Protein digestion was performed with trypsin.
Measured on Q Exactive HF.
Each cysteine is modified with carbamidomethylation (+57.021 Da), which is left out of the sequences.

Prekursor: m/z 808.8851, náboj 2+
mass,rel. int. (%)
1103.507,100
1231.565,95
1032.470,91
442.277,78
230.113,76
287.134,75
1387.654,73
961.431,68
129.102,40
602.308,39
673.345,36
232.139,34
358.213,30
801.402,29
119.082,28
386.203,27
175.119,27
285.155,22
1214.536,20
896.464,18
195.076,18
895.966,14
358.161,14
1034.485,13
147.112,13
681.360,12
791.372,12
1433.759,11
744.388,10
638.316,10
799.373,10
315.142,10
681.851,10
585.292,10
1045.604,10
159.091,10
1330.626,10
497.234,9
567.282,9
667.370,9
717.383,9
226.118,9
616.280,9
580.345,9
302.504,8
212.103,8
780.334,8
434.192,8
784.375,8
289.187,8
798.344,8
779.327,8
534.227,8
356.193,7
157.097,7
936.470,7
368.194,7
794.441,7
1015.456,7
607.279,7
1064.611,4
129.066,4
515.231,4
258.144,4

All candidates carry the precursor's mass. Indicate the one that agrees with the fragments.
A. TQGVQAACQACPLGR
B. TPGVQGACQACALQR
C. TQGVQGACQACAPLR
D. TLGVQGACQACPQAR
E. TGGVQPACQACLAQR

A - TQGVQAACQACPLGR. How many b and y ions match? 18 for A, 1 for B, 9 for C, 1 for D and 1 for E.

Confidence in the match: 0.99
Marked peaks: {"y10": 1103.507, "y11": 1231.565, "y9": 1032.470, "y4": 442.277, "b2": 230.113, "b3": 287.134, "y13": 1387.654, "y8": 961.431, "int GV-CO": 129.102, "y5": 602.308, "y6": 673.345, "y2": 232.139, "y7": 801.402, "b4": 386.203, "y1": 175.119, "int QGV": 285.155, "y11-NH3": 1214.536, "b6": 585.292, "y12": 1330.626, "b5-NH3": 497.234, "b6-H2O": 567.282, "y11 2+": 616.280, "b2-H2O": 212.103, "y7-NH3": 784.375, "int GVQA": 356.193, "int GV": 157.097, "b4-H2O": 368.194, "b10": 1015.456}